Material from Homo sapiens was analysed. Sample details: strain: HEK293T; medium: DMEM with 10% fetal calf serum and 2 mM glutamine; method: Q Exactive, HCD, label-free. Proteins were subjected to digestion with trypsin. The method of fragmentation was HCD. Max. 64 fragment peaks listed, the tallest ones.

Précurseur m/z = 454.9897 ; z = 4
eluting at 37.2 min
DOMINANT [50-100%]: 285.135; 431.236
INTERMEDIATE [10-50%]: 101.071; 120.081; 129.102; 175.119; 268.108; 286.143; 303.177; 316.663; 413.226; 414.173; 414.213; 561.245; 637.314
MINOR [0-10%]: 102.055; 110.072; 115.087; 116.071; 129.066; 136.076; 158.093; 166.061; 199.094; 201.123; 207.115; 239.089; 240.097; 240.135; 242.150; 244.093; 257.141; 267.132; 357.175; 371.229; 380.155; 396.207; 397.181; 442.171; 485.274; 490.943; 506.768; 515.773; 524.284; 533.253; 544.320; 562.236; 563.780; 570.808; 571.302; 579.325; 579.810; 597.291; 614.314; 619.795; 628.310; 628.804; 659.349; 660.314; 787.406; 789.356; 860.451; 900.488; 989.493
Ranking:
1. FHEFVEKLQDIQQR	firm
Modified residues: none | Elemental formula: C82H125N23O24 | Bonds covered: 12 of 13 | From protein: Hypoxia-inducible factor 1-alpha inhibitor (HIF1AN, Q9NWT6) | Observed mass: 1815.930 Da | Order not fixed by the main ion series: F1-H2
Ions assigned: [(175.119, "y1"), (303.177, "y2"), (431.236, "y3"), (544.320, "y4"), (659.349, "y5"), (787.406, "y6"), (900.488, "y7"), (285.135, "b2"), (414.173, "b3"), (561.245, "b4"), (660.314, "b5"), (789.356, "b6"), (515.773, "b8^2"), (637.314, "b10^2"), (158.093, "y1-NH3"), (413.226, "y3-H2O"), (414.213, "y3-NH3"), (570.808, "y9-NH3^2"), (506.768, "b8-H2O^2"), (628.310, "b10-H2O^2"), (628.804, "b10-NH3^2"), (257.141, "a2"), (533.253, "a4"), (242.150, "int LQ"), (244.093, "int QD"), (357.175, "int LQD"), (371.229, "int EKL"), (485.274, "int KLQD"), (101.071, "immonium Q"), (102.055, "immonium E"), (110.072, "immonium H"), (120.081, "immonium F")]